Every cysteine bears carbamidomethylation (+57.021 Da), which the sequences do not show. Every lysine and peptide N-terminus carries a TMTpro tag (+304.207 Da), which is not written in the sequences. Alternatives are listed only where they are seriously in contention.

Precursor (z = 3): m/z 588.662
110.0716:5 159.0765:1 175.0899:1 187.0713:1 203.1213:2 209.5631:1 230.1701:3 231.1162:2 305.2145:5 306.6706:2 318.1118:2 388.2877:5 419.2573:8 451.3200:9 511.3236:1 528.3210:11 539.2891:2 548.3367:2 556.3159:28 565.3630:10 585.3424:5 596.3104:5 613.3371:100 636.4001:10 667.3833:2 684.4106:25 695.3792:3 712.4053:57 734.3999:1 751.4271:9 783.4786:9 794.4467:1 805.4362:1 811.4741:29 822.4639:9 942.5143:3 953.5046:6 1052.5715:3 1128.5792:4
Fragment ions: 451.3200 y1 +K, 565.3630 y2 +N, 636.4001 y3 +A, 751.4271 y4 +D, 822.4639 y5 +A, 953.5046 y6 +M, 1052.5715 y7 +V, 419.2573 b1 +N, 556.3159 b2 +H, 613.3371 b3 +G, 712.4053 b4 +V, 811.4741 b5 +V, 942.5143 b6 +M, 1128.5792 b8 +AD, 548.3367 y2-NH3, 734.3999 y4-NH3, 805.4362 y5-NH3, 539.2891 b2-NH3, 596.3104 b3-NH3, 695.3792 b4-NH3, 794.4467 b5-NH3, 528.3210 a2, 585.3424 a3, 684.4106 a4, 783.4786 a5, 159.0765 internal AD-CO, 187.0713 internal AD, 203.1213 internal VM-CO, 231.1162 internal VM, 318.1118 internal MAD, 110.0716 immonium H, 305.2145 intact tag
Best match: NHGVVMADANK (confidence 99%)
PTMs: only the fixed ones
Elemental formula: C63[13C]14H128N18[15N]4O22S
Calculated monoisotopic mass: 1762.9645 Da
Explained intensity: 96%
From protein: Methylmalonate-semialdehyde/malonate-semialdehyde dehydrogenase [acylating], mitochondrial (ALDH6A1, A0A9F3VZN7)
Protein's organism: Python bivittatus
Residues whose order the peaks leave open: none

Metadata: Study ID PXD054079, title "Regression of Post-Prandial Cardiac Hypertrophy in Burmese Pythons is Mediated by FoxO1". Species: Python bivittatus. Enzyme used for proteolysis: trypsin. MS/MS acquired on Q Exactive HF-X. Peaks come from MaxQuant's processed lists, in which most multiply charged fragments are given as 1+.